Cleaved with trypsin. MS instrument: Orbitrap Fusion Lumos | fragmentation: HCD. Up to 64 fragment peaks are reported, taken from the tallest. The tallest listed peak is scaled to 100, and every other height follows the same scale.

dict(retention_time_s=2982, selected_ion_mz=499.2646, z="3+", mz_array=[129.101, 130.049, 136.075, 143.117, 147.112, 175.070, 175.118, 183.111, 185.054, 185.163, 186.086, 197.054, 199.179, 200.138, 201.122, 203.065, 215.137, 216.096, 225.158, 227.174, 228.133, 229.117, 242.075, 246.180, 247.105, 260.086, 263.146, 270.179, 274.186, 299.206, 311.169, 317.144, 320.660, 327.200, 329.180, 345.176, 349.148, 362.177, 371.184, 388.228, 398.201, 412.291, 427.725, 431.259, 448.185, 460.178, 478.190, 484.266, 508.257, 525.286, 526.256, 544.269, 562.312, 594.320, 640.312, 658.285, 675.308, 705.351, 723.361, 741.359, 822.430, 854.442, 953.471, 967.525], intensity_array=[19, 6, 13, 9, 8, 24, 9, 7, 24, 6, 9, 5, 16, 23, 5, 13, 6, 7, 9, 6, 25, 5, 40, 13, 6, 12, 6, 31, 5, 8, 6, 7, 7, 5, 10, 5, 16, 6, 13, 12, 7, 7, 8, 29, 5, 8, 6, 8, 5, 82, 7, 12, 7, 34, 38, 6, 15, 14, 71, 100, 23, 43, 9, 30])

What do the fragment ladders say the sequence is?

Precursor m/z 499.2646 at 3+ works out to 1494.772 Da neutral mass.

y series, reading in from the C-terminus, initial value water plus a proton (19.018):
y1 175.118: +156.100 = R
y2 274.186: +99.068 = V
y3 388.228: +114.042 = N
y4 525.286: +137.058 = H
y5 640.312: +115.026 = D
y6 741.359: +101.047 = T
y7 854.442: +113.083 = L/I
y8 967.525: +113.083 = L/I
Last y -> MH+ (whole peptide): 528.25 = an open gap

Start at 1.007 (a proton) and follow the b series from the N-terminus:
b2 203.065: +202.058 = a gap (could be A + M, or D + S, in either order)
b3 260.086: +57.021 = G

From b 260.086, y 967.525 and the neutral mass: 269.18 = a gap (could be L/I + R, in either order)

These steps get as far as <202.058>G<269.18>LLTDHNVR, leaving the gaps open. Read L as L or I.

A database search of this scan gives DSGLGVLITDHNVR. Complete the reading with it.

DS weighs 202.059, for the gap of 202.058.
LGV weighs 269.174, for the gap of 269.18.
The peptide's calculated mass is 1494.779 Da.

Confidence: 99%
Fragment annotation:
mz,ion
175.118,y1
274.186,y2
388.228,y3
525.286,y4
263.146,y4 2+
640.312,y5
320.660,y5 2+
741.359,y6
371.184,y6 2+
854.442,y7
427.725,y7 2+
967.525,y8
484.266,y8 2+
562.312,y10 2+
203.065,b2
260.086,b3
508.257,y4-NH3
362.177,y6-H2O 2+
185.054,b2-H2O
242.075,b3-H2O
175.070,a2
199.179,int. LI-CO
215.137,int. IT
227.174,int. LI
228.133,int. GLG
270.179,int. LGV
327.200,int. GLGV